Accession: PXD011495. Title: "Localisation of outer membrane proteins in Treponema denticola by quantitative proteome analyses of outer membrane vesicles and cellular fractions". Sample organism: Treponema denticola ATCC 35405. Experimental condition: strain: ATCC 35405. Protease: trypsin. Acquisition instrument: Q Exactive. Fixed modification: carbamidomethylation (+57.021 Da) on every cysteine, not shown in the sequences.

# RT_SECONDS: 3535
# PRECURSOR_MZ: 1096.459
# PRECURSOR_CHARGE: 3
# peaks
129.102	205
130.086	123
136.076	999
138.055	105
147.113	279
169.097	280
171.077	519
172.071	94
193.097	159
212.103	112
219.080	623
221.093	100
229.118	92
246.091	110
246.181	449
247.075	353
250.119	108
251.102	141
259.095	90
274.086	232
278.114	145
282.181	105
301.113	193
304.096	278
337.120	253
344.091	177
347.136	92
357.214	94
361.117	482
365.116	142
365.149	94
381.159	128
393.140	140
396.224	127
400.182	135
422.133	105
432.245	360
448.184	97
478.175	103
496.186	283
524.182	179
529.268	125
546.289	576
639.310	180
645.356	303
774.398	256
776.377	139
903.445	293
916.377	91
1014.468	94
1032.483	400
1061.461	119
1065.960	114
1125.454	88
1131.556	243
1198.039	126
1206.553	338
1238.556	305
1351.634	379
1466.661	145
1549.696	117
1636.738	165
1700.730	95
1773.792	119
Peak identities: 147.113 is y1, 246.181 is y2, 432.245 is y4, 546.289 is y5, 645.356 is y6, 774.398 is y7, 903.445 is y8, 1032.483 is y9, 1131.556 is y10, 1351.634 is y12, 1466.661 is y13, 1700.730 is y15, 1238.556 is y22^2+, 247.075 is b2, 304.096 is b3, 361.117 is b4, 524.182 is b5, 129.102 is y1-18, 130.086 is y1-17, 357.214 is y3-18, 1014.468 is y9-18, 1549.696 is y14-64, 1636.738 is y15-64, 1773.792 is y16-64, 1206.553 is y22-64^2+, 219.080 is a2, 496.186 is a5, 169.097 is internal PA, 172.071 is internal NG, 193.097 is internal GY-28, 212.103 is internal NP, 221.093 is internal GY, 229.118 is internal VE, 246.091 is internal MGG, 251.102 is internal YS, 259.095 is internal EE, 278.114 is internal GGY, 282.181 is internal PAI, 301.113 is internal NGE, 396.224 is internal NPAI, 400.182 is internal EVNG, 639.310 is internal PAINQD, 136.076 is immonium Y
Rank 1: DMGGYSSNPAINQDHSM[Oxidation]DGYVEEEVNGEVK - very strong
PTMs: oxidation on M17; Formula: C135H203N37O55S2; Matched intensity: 77%; Bond coverage: 17 of 29; Neutral mass: 3286.355 Da